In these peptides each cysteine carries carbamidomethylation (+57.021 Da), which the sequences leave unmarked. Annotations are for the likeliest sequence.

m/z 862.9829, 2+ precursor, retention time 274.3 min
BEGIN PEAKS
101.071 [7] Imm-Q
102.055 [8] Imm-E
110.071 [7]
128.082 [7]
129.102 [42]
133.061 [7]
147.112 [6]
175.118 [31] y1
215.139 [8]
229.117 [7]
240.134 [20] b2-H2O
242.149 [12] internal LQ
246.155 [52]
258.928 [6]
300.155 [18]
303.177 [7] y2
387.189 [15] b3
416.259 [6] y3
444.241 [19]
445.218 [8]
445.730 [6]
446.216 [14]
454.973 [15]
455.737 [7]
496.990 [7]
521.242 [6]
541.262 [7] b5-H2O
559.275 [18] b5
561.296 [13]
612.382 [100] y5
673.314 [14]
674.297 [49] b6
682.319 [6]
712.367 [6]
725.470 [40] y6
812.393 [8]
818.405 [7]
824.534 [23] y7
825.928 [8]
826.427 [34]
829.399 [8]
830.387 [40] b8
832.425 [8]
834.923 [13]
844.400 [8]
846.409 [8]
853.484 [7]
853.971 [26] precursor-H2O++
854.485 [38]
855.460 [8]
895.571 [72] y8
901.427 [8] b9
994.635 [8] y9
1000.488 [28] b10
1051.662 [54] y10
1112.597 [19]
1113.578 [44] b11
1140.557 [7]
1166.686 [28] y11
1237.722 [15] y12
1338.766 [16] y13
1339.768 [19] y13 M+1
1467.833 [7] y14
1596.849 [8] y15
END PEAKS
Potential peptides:
* KEQ(deam)TADGVAVIPVLQR: 99%
PTMs: deamidation on Q3
Precursor error: +2.5 ppm
Explained intensity: 61%
Bond coverage: 14 of 15
Source protein: ADP-sugar pyrophosphatase (NUDT5, Q9UKK9)
Location: 55-70
Protein's organism: Homo sapiens
Neutral mass: 1723.951 Da
Residues whose order the peaks leave open: P12-V13

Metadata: Sample source (organism): Homo sapiens. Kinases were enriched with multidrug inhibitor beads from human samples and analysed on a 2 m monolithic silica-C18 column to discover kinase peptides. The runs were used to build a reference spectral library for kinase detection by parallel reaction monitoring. Experimental condition: extract: multidrug inhibitor bead kinase enrichment; method: 2 m monolithic silica-C18 column, Q Exactive. Enzyme: trypsin. Tandem mass spectra were obtained by HCD.